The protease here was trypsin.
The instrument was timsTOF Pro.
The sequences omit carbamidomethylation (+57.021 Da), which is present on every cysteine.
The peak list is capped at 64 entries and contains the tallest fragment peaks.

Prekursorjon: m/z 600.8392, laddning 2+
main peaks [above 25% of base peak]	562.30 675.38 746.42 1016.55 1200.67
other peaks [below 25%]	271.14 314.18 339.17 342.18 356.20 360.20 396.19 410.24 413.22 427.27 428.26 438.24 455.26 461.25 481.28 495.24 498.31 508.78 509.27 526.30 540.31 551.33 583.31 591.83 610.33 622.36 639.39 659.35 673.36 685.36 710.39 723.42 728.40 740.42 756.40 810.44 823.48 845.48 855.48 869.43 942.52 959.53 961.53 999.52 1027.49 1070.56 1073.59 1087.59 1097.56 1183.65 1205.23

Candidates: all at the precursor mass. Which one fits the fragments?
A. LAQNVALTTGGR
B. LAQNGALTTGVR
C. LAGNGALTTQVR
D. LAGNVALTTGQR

Pick D, LAGNVALTTGQR. Matched fragment ions of the b and y series: 5 for A, 3 for B, 7 for C and 15 for D.

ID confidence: 99%
Peak labels: y3 +GQR (360.20); y4 +T (461.25); y5 +T (562.30); y6 +L (675.38); y7 +A (746.42); y8 +V (845.48); y9 +N (959.53); y10 +G (1016.55); y10²⁺ (508.78); y11 +A (1087.59); b4 (356.20); b5 +V (455.26); b6 +A (526.30); b7 +L (639.39); b8 +T (740.42); y7-H2O (728.40); y10-NH3 (999.52); y11-NH3 (1070.56); b4-NH3 (339.17); b5-NH3 (438.24); b6-NH3 (509.27); b7-NH3 (622.36); a5 (427.27); a6 (498.31); prec (1200.67); internal GNV (271.14); internal AGNV (342.18)